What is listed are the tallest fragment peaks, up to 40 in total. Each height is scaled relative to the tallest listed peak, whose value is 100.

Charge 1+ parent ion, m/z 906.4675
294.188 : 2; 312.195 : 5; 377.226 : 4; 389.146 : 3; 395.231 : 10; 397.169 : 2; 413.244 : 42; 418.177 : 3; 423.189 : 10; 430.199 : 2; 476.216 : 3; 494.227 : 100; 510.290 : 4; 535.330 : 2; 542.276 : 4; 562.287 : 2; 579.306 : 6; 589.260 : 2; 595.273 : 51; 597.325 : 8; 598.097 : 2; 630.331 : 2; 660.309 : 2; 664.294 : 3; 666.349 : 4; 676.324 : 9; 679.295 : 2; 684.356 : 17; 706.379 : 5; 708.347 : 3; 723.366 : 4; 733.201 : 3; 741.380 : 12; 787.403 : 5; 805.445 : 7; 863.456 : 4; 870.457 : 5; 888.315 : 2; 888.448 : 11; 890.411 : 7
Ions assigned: 397.169 [y4], 494.227 [y5], 595.273 [y6], 708.347 [y7], 312.195 [b3], 413.244 [b4], 510.290 [b5], 597.325 [b6], 684.356 [b7], 741.380 [b8], 476.216 [y5-H2O], 787.403 [y8-H2O], 395.231 [b4-H2O], 579.306 [b6-H2O], 666.349 [b7-H2O], 723.366 [b8-H2O], 888.448 [parent-H2O]
Putative IDs:
#1 TPITPSSGF	0.99
Modifications: none | Monoisotopic mass: 905.4494 Da | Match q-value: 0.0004

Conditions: Organism of origin: Homo sapiens. Sample conditions: material: pancreatic islets; clinical group: non-diabetic donor; treatment: none (untreated); extract: HLA class I-bound peptides (W6/32 immunoprecipitation). Was there a digestion step? No, the peptides were measured without protease treatment. The instrument used was timsTOF SCP.